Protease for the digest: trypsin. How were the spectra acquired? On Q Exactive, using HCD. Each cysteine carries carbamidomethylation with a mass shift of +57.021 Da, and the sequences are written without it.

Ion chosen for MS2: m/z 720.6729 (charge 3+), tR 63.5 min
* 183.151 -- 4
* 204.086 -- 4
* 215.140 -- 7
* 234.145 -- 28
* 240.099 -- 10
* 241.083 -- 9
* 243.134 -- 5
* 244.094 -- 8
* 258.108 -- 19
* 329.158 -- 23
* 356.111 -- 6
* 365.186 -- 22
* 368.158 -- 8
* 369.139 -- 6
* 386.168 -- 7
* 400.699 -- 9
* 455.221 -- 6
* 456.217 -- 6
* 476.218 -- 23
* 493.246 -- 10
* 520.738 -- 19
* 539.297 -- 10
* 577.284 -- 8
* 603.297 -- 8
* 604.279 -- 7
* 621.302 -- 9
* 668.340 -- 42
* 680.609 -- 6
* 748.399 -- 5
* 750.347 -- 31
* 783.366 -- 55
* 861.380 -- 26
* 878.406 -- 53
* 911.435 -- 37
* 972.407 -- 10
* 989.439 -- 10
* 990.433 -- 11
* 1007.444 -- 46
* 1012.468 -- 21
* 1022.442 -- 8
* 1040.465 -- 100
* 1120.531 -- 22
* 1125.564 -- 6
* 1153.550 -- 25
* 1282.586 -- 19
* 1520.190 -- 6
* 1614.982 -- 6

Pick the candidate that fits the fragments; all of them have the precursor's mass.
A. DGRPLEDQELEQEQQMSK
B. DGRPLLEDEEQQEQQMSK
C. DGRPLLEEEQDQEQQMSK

Candidate A. In terms of matched b and y ions, the counts are 19 for A, 10 for B and 10 for C.

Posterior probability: 0.99
Marked peaks: 215.140 int. LE-CO; 234.145 y2; 240.099 int. QE-H2O; 243.134 int. LE; 244.094 int. DQ; 258.108 int. QE; 329.158 b3; 365.186 y3; 368.158 int. QEQ-H2O; 386.168 int. QEQ; 456.217 b8^2+; 476.218 y4-NH3; 493.246 y4; 520.738 b9^2+; 539.297 b5; 577.284 b10^2+; 603.297 y5-H2O; 604.279 y5-NH3; 621.302 y5; 668.340 b6; 750.347 y6; 783.366 b7; 861.380 y7-NH3; 878.406 y7; 911.435 b8; 989.439 y8-H2O; 990.433 y8-NH3; 1007.444 y8; 1012.468 a9; 1040.465 b9; 1120.531 y9; 1125.564 a10; 1153.550 b10; 1282.586 b11